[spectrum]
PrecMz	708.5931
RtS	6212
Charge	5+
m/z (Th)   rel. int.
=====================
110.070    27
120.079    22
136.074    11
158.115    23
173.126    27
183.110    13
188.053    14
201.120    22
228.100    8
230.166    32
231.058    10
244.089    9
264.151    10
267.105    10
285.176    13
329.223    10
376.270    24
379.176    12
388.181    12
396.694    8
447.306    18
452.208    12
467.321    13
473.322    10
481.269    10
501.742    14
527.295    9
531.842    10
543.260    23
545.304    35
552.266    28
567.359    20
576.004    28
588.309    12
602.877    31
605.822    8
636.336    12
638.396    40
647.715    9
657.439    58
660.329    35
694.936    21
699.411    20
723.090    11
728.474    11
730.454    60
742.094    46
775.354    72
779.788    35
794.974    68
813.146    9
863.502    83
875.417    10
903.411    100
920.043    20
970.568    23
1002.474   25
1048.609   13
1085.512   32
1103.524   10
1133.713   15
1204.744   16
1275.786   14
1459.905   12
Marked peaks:
| m/z | ion |
|---|---|
| 376.270 | y1 |
| 467.321 | y4^2 |
| 531.842 | y5^2 |
| 1133.713 | y6 |
| 567.359 | y6^2 |
| 1204.744 | y7 |
| 602.877 | y7^2 |
| 1275.786 | y8 |
| 638.396 | y8^2 |
| 694.936 | y9^2 |
| 1459.905 | y10 |
| 730.454 | y10^2 |
| 794.974 | y11^2 |
| 863.502 | y12^2 |
| 576.004 | y12^3 |
| 920.043 | y13^2 |
| 970.568 | y14^2 |
| 1048.609 | y16^2 |
| 699.411 | y16^3 |
| 723.090 | y17^3 |
| 742.094 | y18^3 |
| 779.788 | y19^3 |
| 545.304 | b2 |
| 660.329 | b3 |
| 775.354 | b4 |
| 388.181 | b4^2 |
| 903.411 | b5 |
| 452.208 | b5^2 |
| 1002.474 | b6 |
| 501.742 | b6^2 |
| 1103.524 | b7 |
| 552.266 | b7^2 |
| 527.295 | b2-18 |
| 264.151 | b2-18^2 |
| 379.176 | b4-18^2 |
| 1085.512 | b7-18 |
| 543.260 | b7-18^2 |
| 875.417 | a5 |
| 173.126 | internal-VT-28 |
| 183.110 | internal-VT-18 |
| 201.120 | internal-VT |
| 231.058 | internal-DD |
| 244.089 | internal-DQ |
| 267.105 | internal-HE |
| 110.070 | H immonium |
| 230.166 | intact tag |
Top candidate: (tmt)-SK(succ)DDQVTVIGAGVTLHEALAAAESLK(tmt)K(tmt), 90%
Mods: a TMT 6/10/11-plex tag on the N-terminus, succinylation on K2, a TMT 6/10/11-plex tag on K26 and a TMT 6/10/11-plex tag on K27 | Chemical formula: C147[13C]12H267N36[15N]3O50 | Precursor error: -16.1 ppm | Taxon: Mus musculus | Measured neutral mass: 3537.929 Da

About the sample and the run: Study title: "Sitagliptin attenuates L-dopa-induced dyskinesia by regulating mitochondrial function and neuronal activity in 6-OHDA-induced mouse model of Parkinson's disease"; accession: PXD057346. Sample origin: Mus musculus. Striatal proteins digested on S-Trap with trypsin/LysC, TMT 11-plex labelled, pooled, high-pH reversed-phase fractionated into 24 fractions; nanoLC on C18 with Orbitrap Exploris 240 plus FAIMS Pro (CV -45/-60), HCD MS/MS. The sample was digested using trypsin. Fragment spectra were generated by HCD and measured on Orbitrap Exploris 240.